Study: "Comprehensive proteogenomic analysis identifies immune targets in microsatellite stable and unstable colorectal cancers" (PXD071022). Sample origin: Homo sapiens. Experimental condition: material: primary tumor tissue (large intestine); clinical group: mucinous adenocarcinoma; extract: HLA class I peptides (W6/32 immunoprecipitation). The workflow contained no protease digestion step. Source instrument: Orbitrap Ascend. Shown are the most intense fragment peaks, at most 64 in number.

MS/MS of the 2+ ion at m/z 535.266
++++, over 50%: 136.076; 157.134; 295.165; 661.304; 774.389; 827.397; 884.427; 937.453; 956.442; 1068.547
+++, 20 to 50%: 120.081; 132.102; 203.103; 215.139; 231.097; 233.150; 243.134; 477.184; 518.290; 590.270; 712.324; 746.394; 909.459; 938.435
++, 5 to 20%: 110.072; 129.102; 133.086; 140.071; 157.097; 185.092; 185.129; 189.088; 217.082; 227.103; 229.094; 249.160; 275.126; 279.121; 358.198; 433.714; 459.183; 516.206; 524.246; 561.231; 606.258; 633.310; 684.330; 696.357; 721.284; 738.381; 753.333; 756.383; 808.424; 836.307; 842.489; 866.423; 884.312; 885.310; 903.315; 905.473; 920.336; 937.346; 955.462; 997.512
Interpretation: IEMDKGTYI (0.98)
Mods: none
Formula: C47H76N10O16S
Calculated mass: 1068.5161 Da
Intensity explained: 28%
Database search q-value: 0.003
Organism: Homo sapiens
Stretches of unproven order: D4-T7
What each peak is: 827.397 is y7, 136.076 is immonium Y, 956.442 is y8, 295.165 is y2, 938.435 is b8, 215.139 is a2, 132.102 is y1, 243.134 is b2, 696.357 is y6
Likely also present: ALSDHHIYL [z=2] - 185.129 is b2, 524.246 is b5, 661.304 is b6, 774.389 is b7, 884.427 is y7, 937.453 is b8, 997.512 is y8